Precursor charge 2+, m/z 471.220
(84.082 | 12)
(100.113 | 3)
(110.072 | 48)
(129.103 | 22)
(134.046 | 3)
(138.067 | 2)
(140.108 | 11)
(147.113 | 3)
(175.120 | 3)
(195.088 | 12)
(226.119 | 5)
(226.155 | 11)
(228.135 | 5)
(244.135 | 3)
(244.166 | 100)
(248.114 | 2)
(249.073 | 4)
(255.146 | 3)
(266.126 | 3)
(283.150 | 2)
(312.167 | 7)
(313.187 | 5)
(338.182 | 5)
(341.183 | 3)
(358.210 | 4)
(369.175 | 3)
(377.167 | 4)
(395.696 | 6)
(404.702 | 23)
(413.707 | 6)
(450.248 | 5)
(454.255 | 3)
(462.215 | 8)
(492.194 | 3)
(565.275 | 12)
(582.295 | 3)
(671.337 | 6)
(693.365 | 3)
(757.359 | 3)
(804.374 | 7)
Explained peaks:
mz,ion
110.072,imm. H
404.702,b7++
84.082,imm. K-NH3
195.088,b2
565.275,b5
462.215,prec-H2O++
804.374,y7
395.696,b7-H2O++
313.187,internal GAK(+56.03)
450.248,b4
338.182,b6-H2O++
377.167,y3
249.073,y2
492.194,y4
266.126,b3
134.046,y1
693.365,b6
248.114,b3-H2O
Leading candidate: HGAK(+56.03)DKDD
Conf.: highly likely
Lower-ranked matches: nothing close
Share of listed intensity explained: 44%
Observed mass: 940.425 Da
Order taken from the database: none

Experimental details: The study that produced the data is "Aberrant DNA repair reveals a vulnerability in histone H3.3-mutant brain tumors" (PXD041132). Sample source (organism): Homo sapiens. Recorded for this sample: strain: U2OS; material: cells (histone gel bands from total extract). Cleavage enzyme: trypsin. Note that the data were acquired on Q Exactive HF with HCD fragmentation.